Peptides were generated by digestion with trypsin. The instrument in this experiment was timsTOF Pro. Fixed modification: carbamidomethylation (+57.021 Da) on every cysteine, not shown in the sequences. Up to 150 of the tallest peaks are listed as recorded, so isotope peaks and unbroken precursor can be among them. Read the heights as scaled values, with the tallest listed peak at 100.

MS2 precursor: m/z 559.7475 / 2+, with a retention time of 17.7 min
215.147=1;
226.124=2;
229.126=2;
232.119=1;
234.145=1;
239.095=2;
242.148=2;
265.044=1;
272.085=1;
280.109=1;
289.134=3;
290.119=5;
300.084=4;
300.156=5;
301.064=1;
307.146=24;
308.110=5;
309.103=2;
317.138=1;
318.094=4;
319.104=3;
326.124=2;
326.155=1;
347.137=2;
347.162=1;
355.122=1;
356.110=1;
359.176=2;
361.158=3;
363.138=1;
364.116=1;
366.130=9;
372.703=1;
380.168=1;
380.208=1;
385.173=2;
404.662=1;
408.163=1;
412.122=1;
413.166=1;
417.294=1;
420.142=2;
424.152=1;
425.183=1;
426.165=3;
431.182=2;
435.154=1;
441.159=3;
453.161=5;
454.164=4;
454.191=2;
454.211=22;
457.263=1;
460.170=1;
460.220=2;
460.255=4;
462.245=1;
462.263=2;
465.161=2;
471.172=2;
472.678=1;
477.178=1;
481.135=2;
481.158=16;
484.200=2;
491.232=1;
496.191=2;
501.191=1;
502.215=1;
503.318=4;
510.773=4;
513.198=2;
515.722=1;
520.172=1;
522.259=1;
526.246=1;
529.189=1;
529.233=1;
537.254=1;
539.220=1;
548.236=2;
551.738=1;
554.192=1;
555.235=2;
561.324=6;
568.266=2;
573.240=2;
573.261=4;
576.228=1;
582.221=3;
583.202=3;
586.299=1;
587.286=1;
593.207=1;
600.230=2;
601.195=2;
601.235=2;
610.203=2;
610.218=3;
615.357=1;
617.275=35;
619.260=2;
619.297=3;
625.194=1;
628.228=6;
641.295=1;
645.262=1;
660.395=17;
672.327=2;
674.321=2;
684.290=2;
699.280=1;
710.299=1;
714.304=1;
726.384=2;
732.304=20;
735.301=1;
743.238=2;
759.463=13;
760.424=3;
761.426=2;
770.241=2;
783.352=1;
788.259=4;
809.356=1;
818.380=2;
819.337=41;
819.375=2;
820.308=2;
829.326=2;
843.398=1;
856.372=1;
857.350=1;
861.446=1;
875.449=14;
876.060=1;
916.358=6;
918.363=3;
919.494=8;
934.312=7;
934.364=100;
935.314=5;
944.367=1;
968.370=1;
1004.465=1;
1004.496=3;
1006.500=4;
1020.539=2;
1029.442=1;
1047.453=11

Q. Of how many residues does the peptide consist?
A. Number of residues: 9.

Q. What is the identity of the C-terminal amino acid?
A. Residue: lysine (K).

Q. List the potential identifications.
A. ALDSDYFCK
Estimated confidence: near certain
Next best: none found

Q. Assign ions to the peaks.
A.
y2-H2O: 289.134
y2-NH3: 290.119
int. DSD-H2O: 300.084
b3: 300.156
y2: 307.146
int. FC: 308.110
int. DSD: 318.094
int. SDY: 366.130
int. DYF: 426.165
int. LDSD: 431.182
y3: 454.211
int. YFC: 471.172
int. DSDY: 481.158
b5-H2O: 484.200
b5: 502.215
int. SDYF: 513.198
y4: 617.275
y5: 732.304
y6: 819.337
y7-H2O: 916.358
y7: 934.364
y8-H2O: 1029.442
y8: 1047.453
Another precursor seems to contribute: VTCVVVDISK, 2+, precursor 560.31. Ions: y2 234.145, b3 361.158, b4 460.220, y5 561.324, y6 660.395, y7 759.463, y8 919.494, y9 1020.539